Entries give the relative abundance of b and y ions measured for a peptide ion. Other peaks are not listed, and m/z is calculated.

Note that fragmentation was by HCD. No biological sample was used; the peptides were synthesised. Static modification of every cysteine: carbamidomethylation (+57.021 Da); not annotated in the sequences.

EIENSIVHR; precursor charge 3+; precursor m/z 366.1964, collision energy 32
156.593	5 = y2²⁺
175.119	66 = y1
206.127	6 = y3²⁺
243.134	3 = b2
262.669	2 = y4²⁺
306.185	5 = y5²⁺
312.178	53 = y2
363.206	2 = y6²⁺
411.246	100 = y3
524.330	22 = y4
573.251	1 = b5
611.362	28 = y5
725.405	6 = y6
854.448	1 = y7

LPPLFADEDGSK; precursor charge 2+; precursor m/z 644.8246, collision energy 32
147.113	13 = y1
211.144	38 = b2
291.166	12 = y3
308.197	9 = b3
406.193	5 = y4
535.236	10 = y5
539.756	17 = y10²⁺
588.283	100 = y11²⁺
650.263	5 = y6
721.300	11 = y7
868.368	25 = y8
981.452	13 = y9
1078.505	75 = y10

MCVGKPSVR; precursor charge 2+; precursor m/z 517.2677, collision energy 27
175.119	47 = y1
292.078	74 = b2
371.732	24 = y7²⁺
391.147	18 = b3
448.168	12 = b4
451.747	85 = y8²⁺
458.272	93 = y4
586.367	14 = y5
643.389	92 = y6
742.457	100 = y7
902.488	15 = y8

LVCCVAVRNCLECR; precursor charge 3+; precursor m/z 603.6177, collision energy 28
175.119	3 = y1
213.160	10 = b2
335.150	3 = y2
373.190	2 = b3
504.229	2 = y7²⁺
553.763	5 = y8²⁺
577.276	1 = y4
589.282	13 = y9²⁺
638.816	10 = y10²⁺
718.831	22 = y11²⁺
798.847	100 = y12²⁺
848.381	13 = y13²⁺

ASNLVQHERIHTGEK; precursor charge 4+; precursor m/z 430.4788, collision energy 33
147.113	32 = y1
159.076	36 = b2
273.119	4 = b3
276.155	6 = y2
286.145	4 = y5²⁺
333.177	18 = y3
386.203	3 = b4
420.738	6 = y7²⁺
434.225	32 = y4
445.237	11 = y11³⁺
482.932	12 = y12³⁺
485.259	18 = y8²⁺
520.946	3 = y13³⁺
553.789	63 = y9²⁺
571.283	13 = y5
617.818	74 = y10²⁺
667.352	100 = y11²⁺
684.367	3 = y6
723.894	32 = y12²⁺
780.916	2 = y13²⁺
786.898	9 = b14²⁺
840.469	8 = y7
969.511	9 = y8
1106.570	11 = y9

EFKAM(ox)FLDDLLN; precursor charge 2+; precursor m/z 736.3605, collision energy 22
133.061	12 = y1
246.145	29 = y2
277.118	5 = b2
359.229	4 = y3
405.213	4 = b3
474.256	3 = y4
476.250	4 = b4
557.250	40 = b9²⁺
589.283	3 = y5
613.792	100 = b10²⁺
623.286	18 = b5
670.334	60 = b11²⁺
702.367	4 = y6
770.354	9 = b6
849.435	4 = y7
883.438	14 = b7
998.465	10 = b8
1067.508	3 = y9
1113.492	29 = b9
1195.603	2 = y10
1226.576	61 = b10
1339.660	5 = b11

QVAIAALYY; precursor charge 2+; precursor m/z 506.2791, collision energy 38
182.081	100 = y1
228.134	10 = b2
299.171	15 = b3
345.145	15 = y2
412.255	6 = b4
483.293	10 = b5
554.330	11 = b6
667.414	6 = b7

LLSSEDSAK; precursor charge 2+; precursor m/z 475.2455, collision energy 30
147.113	2 = y1
218.150	2 = y2
227.175	16 = b2
305.182	6 = y3
314.207	1 = b3
362.161	1 = y7²⁺
418.703	1 = y8²⁺
420.209	5 = y4
549.251	3 = y5
636.284	9 = y6
723.316	100 = y7
836.400	16 = y8

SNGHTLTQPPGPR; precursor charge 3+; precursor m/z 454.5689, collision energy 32
175.119	7 = y1
202.082	2 = b2
213.627	9 = y4²⁺
262.153	35 = y5²⁺
272.172	2 = y2
329.193	8 = y3
356.175	1 = b7²⁺
396.163	6 = b4
426.246	78 = y4
497.210	10 = b5
523.299	100 = y5
610.294	14 = b6
651.357	2 = y6
711.342	7 = b7
752.405	1 = y7
839.401	7 = b8
966.537	1 = y9